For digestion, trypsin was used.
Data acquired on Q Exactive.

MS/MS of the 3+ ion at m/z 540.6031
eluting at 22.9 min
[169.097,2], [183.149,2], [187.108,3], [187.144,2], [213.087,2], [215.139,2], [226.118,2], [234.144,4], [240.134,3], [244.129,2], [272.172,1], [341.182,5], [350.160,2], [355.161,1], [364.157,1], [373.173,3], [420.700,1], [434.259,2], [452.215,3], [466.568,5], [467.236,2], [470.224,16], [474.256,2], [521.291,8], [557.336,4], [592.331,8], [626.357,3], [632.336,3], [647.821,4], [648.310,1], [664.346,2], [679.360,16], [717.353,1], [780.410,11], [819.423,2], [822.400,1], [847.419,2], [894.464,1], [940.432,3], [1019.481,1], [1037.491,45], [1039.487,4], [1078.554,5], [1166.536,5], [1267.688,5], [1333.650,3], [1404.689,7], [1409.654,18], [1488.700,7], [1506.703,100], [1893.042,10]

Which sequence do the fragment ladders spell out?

The precursor m/z of 540.6031 at charge 3+ translates to a neutral mass of 1618.787 Da.

y ions in order from the C-terminus, measured from water plus a proton (19.018):
y2 234.144: +215.126 = a mass that would fit K + S
y4 434.259: +200.115 = a mass that would fit L/I + S, or T + V
y5 521.291: +87.032 = S
y6 592.331: +71.040 = A
y7 679.360: +87.029 = S
y8 780.410: +101.050 = T
y9 940.432: +160.022 = C(+57.02)
y10 1037.491: +97.059 = P
y11 1166.536: +129.045 = E
y13 1409.654: +243.118 = a mass that would fit D + K, or G + W, or R + S
y14 1506.703: +97.049 = P
End of the y ladder to MH+: 113.09 = L/I

Result: LP[gap 243.118]EPC[Carbamidomethyl]TSAS[gap 200.115][gap 215.126], incomplete where a mass is shown. Each L may be isoleucine.

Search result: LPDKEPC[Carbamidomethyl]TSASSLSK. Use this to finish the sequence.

The gap of 243.118 is DK, calculated 243.122.
The gap of 200.115 is SL, calculated 200.116.
The gap of 215.126 is SK, calculated 215.127.
Total: 1618.787 Da calculated, 1618.787 Da from the precursor.

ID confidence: very high, 99%
Marked peaks: a2 at 183.149, int(PD) at 213.087, y2 at 234.144, int(DK) at 244.129, int(PDK) at 341.182, int(DKE-H2O) at 355.161, int(DKE) at 373.173, b7++ at 420.700, y4 at 434.259, int(PDKE) at 470.224, y5 at 521.291, y6 at 592.331, y12++ at 647.821, y7 at 679.360, y8 at 780.410, y9 at 940.432, y10-H2O at 1019.481, y10 at 1037.491, y11 at 1166.536, y13 at 1409.654, y14-H2O at 1488.700, y14 at 1506.703